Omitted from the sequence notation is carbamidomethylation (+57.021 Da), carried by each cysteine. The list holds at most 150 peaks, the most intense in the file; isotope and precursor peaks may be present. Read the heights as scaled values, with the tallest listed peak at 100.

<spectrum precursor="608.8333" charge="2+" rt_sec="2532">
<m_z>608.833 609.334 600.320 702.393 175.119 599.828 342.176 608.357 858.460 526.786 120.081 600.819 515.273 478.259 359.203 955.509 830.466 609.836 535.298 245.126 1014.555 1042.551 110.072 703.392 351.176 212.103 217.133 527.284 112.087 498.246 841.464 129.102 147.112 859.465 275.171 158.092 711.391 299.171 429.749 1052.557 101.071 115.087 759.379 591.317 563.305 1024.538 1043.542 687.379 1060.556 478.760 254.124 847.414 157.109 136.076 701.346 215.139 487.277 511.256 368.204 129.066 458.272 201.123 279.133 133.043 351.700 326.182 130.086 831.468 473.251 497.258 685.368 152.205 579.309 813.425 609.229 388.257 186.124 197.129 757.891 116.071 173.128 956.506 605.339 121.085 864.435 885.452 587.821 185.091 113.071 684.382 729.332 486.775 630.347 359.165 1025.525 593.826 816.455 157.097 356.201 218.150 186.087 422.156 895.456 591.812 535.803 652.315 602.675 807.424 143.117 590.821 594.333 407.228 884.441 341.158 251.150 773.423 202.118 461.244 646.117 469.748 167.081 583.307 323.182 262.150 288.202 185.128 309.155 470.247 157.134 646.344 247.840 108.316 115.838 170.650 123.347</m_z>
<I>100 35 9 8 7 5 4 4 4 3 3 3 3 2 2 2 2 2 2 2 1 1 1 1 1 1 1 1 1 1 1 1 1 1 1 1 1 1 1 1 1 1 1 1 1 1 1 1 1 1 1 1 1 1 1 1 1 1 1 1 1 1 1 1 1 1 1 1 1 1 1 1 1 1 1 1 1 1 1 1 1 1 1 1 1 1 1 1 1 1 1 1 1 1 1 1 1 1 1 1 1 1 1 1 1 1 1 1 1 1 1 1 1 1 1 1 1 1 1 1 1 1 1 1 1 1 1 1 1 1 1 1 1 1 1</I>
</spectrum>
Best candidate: FPNRPFVPSR, probability 99%
Chemical formula: C57H85N17O13 | Theoretical neutral mass: 1215.6513 Da | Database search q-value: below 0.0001 | Protein match: Odontogenesis associated phosphoprotein (ODAPH, Q17RF5) | Residues: 85-94 | Neutral mass: 1215.652 Da | Residues the ladder does not order: none
Peak annotations: 175.119 = y1, 262.150 = y2, 359.203 = y3, 458.272 = y4, 605.339 = y5, 702.393 = y6, 351.700 = y6²⁺, 429.749 = y7²⁺, 486.775 = y8²⁺, 535.298 = y9²⁺, 245.126 = b2, 515.273 = b4, 858.460 = b7, 955.509 = b8, 478.259 = b8²⁺, 1042.551 = b9, 157.109 = y1-H2O, 158.092 = y1-NH3, 342.176 = y3-NH3, 684.382 = y6-H2O, 685.368 = y6-NH3, 841.464 = y7-NH3, 1052.557 = y9-NH3, 526.786 = y9-NH3²⁺, 341.158 = b3-H2O, 497.258 = b4-H2O, 498.246 = b4-NH3, 469.748 = b8-NH3²⁺, 1024.538 = b9-H2O, 1025.525 = b9-NH3, 217.133 = a2, 487.277 = a4, 830.466 = a7, 1014.555 = a9, 599.828 = precursor-H2O²⁺, 600.320 = precursor-NH3²⁺, 608.833 = precursor²⁺, 157.097 = internal PS-CO, 167.081 = internal PS-H2O, 185.091 = internal PS, 197.129 = internal VP, 212.103 = internal PN, 368.204 = internal PNR, 711.391 = internal PNRPFV, 112.087 = imm R-NH3, 120.081 = imm F, 121.085 = imm F iso1, 470.247 = b8-NH3²⁺ iso1, 478.760 = b8²⁺ iso1, 527.284 = y9-NH3²⁺ iso1, 535.803 = y9²⁺ iso1, 600.819 = precursor-NH3²⁺ iso1, 609.334 = precursor²⁺ iso1, 609.836 = precursor²⁺ iso2, 703.392 = y6 iso1, 831.468 = a7 iso1, 859.465 = b7 iso1, 956.506 = b8 iso1

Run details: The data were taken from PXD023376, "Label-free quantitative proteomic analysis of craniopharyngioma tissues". Sample from Homo sapiens. Recorded for this sample: material: tumor tissue; clinical group: adamantinomatous craniopharyngioma. Digestion protease: trypsin. Instrument and fragmentation method: Q Exactive Plus, HCD.